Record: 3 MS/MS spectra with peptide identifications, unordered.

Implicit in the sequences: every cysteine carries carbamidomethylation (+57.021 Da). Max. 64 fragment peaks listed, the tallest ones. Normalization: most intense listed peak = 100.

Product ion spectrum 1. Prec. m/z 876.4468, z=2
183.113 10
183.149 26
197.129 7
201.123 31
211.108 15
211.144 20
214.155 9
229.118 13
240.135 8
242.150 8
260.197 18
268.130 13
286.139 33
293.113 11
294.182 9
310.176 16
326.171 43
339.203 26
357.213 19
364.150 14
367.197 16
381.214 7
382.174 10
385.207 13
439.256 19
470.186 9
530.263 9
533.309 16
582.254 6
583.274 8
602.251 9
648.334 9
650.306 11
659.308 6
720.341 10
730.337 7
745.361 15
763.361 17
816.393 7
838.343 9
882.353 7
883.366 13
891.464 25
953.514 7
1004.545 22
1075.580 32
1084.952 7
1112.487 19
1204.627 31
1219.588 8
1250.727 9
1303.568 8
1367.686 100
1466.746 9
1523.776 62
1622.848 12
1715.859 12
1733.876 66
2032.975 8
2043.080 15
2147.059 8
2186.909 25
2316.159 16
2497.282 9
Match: EVGVYEALKDDSWLK
Certainty: confident
Taxon: Mus musculus
Fragment matches: a2 at 201.123 | b2-H2O at 211.108 | b2 at 229.118 | y2 at 260.197 | b3-H2O at 268.130 | b3 at 286.139 | internal YE at 293.113 | a4 at 357.213 | internal YEA at 364.150 | b4-H2O at 367.197 | b4 at 385.207 | b5-H2O at 530.263 | y4 at 533.309 | y5 at 648.334 | b6-H2O at 659.308 | b7-H2O at 730.337 | y6-H2O at 745.361 | y6 at 763.361 | y7 at 891.464 | y8 at 1004.545 | y9 at 1075.580 | y10 at 1204.627 | b11 at 1219.588 | y11 at 1367.686 | y12 at 1466.746 | y13 at 1523.776 | y14 at 1622.848

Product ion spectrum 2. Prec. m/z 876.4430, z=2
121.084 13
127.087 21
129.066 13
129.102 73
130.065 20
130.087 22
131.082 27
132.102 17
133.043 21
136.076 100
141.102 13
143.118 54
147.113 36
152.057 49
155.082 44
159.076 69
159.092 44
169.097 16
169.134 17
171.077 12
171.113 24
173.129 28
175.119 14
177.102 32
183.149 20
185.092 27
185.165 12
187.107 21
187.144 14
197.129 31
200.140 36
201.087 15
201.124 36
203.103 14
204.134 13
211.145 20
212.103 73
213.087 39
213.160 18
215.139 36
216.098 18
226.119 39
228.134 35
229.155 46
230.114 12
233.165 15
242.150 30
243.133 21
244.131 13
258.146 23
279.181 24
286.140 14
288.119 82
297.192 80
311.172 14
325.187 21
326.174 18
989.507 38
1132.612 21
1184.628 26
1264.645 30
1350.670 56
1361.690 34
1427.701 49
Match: GPGIYEDLQNYILEK
Certainty: fairly confident
Taxon: Mus musculus
Fragment matches: a2 at 127.087 | y1-H2O at 129.102 | y1-NH3 at 130.087 | immonium Y at 136.076 | y1 at 147.113 | b2 at 155.082 | b3 at 212.103 | y2-H2O at 258.146 | a4 at 297.192 | b4 at 325.187 | y10 at 1264.645 | y11 at 1427.701

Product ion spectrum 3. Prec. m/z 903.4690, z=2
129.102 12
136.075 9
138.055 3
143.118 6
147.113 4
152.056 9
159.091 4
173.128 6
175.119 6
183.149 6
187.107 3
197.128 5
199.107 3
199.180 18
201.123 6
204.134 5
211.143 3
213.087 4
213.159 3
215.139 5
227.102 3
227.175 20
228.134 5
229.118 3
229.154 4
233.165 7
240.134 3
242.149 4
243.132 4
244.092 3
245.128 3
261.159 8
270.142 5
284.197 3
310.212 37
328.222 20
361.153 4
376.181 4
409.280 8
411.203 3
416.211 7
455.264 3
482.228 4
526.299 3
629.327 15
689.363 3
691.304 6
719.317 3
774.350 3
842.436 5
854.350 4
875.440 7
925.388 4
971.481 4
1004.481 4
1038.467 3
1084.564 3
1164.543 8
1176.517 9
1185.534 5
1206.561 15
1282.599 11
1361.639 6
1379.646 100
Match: IITVPPFLAYGEEGDGK
Certainty: confident
Taxon: Mus musculus
Fragment matches: y1-H2O at 129.102 | immonium Y at 136.075 | y1 at 147.113 | internal TV-CO at 173.128 | y2-NH3 at 187.107 | internal VP at 197.128 | a2 at 199.180 | internal TV at 201.123 | y2 at 204.134 | internal IT at 215.139 | b2 at 227.175 | internal FL-CO at 233.165 | internal PF at 245.128 | internal FL at 261.159 | b3-H2O at 310.212 | b3 at 328.222 | y4 at 376.181 | b4-H2O at 409.280 | internal PPFL at 455.264 | internal PPFLA at 526.299 | internal PPFLAY at 689.363 | y8 at 854.350 | y9 at 925.388 | y10 at 1038.467 | y11 at 1185.534 | y12 at 1282.599 | y13-H2O at 1361.639 | y13 at 1379.646

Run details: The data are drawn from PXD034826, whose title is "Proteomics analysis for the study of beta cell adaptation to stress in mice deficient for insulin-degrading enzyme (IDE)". The sample was obtained from Mus musculus. Islets (~100 per mouse) lysed in RIPA, ethanol-precipitated, reduced/alkylated (TCEP/CAA), trypsin digested; nanoLC on 50 cm C18 column, 180 min gradient, Q Exactive Plus, top-10 data-dependent HCD, triplicate injections. Protein cleavage by trypsin. Fragments with a clear isotope pattern were recalculated as singly charged ions.